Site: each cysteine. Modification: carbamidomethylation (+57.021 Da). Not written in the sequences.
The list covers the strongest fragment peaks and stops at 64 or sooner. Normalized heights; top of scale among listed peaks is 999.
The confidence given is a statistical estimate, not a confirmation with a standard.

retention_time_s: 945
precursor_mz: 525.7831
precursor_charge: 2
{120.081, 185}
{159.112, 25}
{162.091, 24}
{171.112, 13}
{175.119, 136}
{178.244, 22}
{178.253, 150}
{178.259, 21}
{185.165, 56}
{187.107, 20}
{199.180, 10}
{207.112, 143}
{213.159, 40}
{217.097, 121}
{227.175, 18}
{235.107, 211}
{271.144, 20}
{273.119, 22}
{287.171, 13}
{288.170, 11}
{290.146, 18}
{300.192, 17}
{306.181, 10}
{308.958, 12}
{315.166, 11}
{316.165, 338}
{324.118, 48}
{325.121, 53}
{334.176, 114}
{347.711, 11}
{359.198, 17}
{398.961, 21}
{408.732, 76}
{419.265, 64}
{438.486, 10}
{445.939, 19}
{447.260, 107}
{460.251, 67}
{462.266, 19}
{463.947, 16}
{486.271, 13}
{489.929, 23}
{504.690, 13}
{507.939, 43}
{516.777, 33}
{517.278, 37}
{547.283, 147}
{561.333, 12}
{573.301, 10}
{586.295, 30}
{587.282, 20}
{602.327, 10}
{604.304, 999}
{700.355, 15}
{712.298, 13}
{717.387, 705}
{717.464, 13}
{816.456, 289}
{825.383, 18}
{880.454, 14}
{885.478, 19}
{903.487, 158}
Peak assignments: {"175.12": "y(1)", "290.15": "y(2)", "460.25": "y(4)", "547.28": "y(5)", "604.30": "y(6)", "717.39": "y(7)", "359.20": "y(7)++", "816.46": "y(8)", "408.73": "y(8)++", "903.49": "y(9)", "235.11": "b(2)", "334.18": "b(3)", "447.26": "b(4)", "273.12": "y(2)-NH3", "586.30": "y(6)-H2O", "587.28": "y(6)-NH3", "700.36": "y(7)-NH3", "885.48": "y(9)-H2O", "217.10": "b(2)-H2O", "316.17": "b(3)-H2O", "486.27": "b(5)-H2O", "573.30": "b(6)-H2O", "207.11": "a(2)", "306.18": "a(3)", "419.27": "a(4)", "516.78": "p-H2O++", "159.11": "int. SV-CO", "171.11": "int. LG", "185.17": "int. VL-CO", "187.11": "int. SV", "213.16": "int. VL", "300.19": "int. SVL", "315.17": "int. LGSG", "120.08": "Imm-F", "517.28": "p-H2O++ M+1"}
Match: FSVLGSGLN[Deamidated]R
Estimated confidence: firm
Lower-ranked matches: none
Formula: C46H75N13O15
Calculated monoisotopic mass: 1049.5506 Da
Precursor error: +1.0 ppm
Explained intensity: 87%
Bond coverage: 8 of 9
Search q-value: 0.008
Protein: Immunoglobulin lambda variable 9-49 (IGLV9-49, A0A0B4J1Y8)
Residues: 86-95
Species: Homo sapiens
Order taken from the database: G7-L8

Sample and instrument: Species: Homo sapiens. Enzyme used for proteolysis: trypsin. Instrument: Orbitrap Fusion Lumos, HCD.